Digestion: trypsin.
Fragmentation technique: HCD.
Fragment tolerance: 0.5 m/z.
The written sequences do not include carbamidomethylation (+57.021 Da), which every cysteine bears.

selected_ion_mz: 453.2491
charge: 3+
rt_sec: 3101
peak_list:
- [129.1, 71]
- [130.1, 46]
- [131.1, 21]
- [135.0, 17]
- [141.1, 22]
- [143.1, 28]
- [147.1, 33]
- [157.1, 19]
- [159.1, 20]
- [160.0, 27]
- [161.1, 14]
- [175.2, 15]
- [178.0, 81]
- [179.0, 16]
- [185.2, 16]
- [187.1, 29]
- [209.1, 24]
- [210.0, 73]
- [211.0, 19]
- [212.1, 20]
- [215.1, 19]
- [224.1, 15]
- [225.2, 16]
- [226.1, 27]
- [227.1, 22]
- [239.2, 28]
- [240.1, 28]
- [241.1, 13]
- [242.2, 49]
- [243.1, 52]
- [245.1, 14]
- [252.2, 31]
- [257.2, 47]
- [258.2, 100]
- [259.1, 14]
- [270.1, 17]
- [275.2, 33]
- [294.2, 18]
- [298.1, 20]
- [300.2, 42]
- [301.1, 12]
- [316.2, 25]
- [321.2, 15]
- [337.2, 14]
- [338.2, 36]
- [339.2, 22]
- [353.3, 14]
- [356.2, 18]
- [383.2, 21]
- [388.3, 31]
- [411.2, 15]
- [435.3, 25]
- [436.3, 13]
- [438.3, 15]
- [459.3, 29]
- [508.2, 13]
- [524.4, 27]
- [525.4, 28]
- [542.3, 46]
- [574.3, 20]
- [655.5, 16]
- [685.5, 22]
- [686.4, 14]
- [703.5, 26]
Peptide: NKLADLEDALQK (55%) / NKLEGLEDALQK (30%)
Neutral mass: 1356.725 Da
Peak assignments for the first candidate: 147.1 [y1 +K], 275.2 [y2 +Q], 388.3 [y3 +L], 459.3 [y4 +A], 574.3 [y5 +D], 703.5 [y6 +E], 243.1 [b2 +NK], 655.5 [b6], 129.1 [y1-H2O], 257.2 [y2-H2O], 542.3 [b5 or b10++]